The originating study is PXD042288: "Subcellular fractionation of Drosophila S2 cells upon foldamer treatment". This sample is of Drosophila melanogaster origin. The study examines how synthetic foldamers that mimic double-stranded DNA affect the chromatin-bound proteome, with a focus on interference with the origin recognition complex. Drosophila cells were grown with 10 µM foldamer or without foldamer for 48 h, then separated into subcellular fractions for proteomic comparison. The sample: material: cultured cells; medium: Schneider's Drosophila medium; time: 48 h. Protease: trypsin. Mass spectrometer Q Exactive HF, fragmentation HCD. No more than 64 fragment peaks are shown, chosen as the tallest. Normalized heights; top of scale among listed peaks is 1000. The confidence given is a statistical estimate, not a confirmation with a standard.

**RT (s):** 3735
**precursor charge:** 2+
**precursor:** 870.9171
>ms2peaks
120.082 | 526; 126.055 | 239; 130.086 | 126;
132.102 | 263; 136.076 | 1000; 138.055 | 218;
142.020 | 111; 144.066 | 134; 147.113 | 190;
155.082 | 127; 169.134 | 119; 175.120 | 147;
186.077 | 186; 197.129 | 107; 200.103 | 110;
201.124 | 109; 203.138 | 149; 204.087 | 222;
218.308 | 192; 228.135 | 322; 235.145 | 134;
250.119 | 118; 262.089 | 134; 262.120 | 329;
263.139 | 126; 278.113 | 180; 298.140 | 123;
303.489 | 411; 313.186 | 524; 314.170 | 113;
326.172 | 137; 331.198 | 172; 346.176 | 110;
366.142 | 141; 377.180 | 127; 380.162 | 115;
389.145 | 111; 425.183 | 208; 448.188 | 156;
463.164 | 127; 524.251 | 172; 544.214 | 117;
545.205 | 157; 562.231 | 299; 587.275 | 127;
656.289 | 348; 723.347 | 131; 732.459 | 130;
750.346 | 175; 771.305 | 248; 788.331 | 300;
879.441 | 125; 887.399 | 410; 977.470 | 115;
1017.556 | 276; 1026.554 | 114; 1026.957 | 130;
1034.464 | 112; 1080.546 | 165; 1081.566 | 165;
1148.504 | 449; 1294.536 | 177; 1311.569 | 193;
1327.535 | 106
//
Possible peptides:
  VSNM(ox)NPEVFNYVQAL (0.99)
Molecular formula: C77H117N19O25S
Precursor mass error: +0.4 ppm
Explained intensity: 48%
Backbone bonds with an ion: 10 of 14
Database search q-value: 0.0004
Observed mass: 1739.820 Da
Residues whose order the peaks leave open: V1-M4, P6-E7
Annotation:
y1 132.102
y2 203.138
y3 331.198
b4 448.188
b5 562.231
b7 788.331
b8 887.399
b9 1034.464
b10 1148.504
b11 1311.569
y3-H2O 313.186
y3-NH3 314.170
b5-H2O 544.214
b5-NH3 545.205
b7-NH3 771.305
b11-NH3 1294.536
int PEV 326.172
int FNY 425.183
int SNM(ox)N 463.164
int VFNY 524.251
int PEVFNY 750.346
imm(F) 120.082
imm(Y) 136.076